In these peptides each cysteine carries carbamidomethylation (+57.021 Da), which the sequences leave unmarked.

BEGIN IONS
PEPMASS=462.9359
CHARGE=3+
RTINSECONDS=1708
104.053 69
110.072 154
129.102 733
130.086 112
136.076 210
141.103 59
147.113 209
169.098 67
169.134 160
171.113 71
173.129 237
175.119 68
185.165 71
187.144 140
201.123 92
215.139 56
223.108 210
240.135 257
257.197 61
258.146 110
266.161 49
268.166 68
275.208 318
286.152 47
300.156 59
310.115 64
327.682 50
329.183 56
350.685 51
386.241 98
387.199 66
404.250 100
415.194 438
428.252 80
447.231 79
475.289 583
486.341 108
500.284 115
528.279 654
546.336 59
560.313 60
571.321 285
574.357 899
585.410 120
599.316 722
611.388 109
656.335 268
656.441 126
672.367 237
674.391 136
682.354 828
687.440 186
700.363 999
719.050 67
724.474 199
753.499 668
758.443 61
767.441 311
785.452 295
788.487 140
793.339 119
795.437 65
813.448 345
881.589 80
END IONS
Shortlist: {"REELATIVAEKK": "very high"}
Mods: none | Chemical formula: C60H107N17O20 | Error: -1.4 ppm | Matched intensity: 69% | Bonds covered: 10 of 11 | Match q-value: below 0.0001 | Protein: Galactoside ABC transporter permease (mglC, A0A0B7GQ93) | Precursor neutral mass: 1385.786 Da | Stretches of unproven order: R1-E2
Identified fragments: y1-H2O at 129.102; y1-NH3 at 130.086; y1 at 147.113; internal VA at 171.113; internal TI-CO at 187.144; internal TI at 215.139; internal EK-H2O at 240.135; y2-H2O at 257.197; internal EK at 258.146; y2 at 275.208; b2 at 286.152; internal VAE at 300.156; internal AEK at 329.183; b6++ at 350.685; y3-H2O at 386.241; a3 at 387.199; y3 at 404.250; b3 at 415.194; internal VAEK at 428.252; y4 at 475.289; a4 at 500.284; b4 at 528.279; a5 at 571.321; y5 at 574.357; b5 at 599.316; a6 at 672.367; b6-H2O at 682.354; y6 at 687.440; b6 at 700.363; a7 at 785.452; y7 at 788.487; b7-H2O at 795.437; b7 at 813.448

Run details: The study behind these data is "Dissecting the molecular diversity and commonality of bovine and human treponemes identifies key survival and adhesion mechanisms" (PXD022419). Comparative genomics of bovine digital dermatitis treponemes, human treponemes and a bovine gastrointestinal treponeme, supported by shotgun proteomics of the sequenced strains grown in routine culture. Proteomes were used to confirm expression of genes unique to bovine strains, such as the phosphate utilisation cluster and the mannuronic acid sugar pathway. The sample: organism: Treponema phagedenis; material: cell pellet. Enzyme: trypsin. MS instrument: Q Exactive.